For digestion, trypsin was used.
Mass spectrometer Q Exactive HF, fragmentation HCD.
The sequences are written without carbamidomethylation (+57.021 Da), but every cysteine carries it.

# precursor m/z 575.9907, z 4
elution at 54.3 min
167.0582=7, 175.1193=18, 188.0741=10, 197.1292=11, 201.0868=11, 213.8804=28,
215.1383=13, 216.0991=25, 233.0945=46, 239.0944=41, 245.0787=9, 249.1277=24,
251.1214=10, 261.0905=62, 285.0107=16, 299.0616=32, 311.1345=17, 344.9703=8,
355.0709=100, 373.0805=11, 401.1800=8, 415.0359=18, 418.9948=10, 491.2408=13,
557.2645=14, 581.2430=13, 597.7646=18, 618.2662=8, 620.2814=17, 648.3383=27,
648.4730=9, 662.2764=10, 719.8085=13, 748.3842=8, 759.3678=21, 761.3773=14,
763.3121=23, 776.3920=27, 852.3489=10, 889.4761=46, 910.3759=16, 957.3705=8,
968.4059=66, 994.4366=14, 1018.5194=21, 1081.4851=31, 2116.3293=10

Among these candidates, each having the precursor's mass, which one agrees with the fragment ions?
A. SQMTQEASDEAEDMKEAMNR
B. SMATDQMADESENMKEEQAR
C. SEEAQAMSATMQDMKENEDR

Option: A; peptide: SQMTQEASDEAEDMKEAMNR. In terms of matched b and y ions, the counts are 10 for A, 1 for B and 2 for C.

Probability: 99%
Ion assignments: y1 (175.12), b2 (216.10), y4 (491.24), y10 2+ (597.76), y5 (620.28), y11 2+ (662.28), y12 2+ (719.81), y6 (748.38), y13 2+ (763.31), y8 (994.44)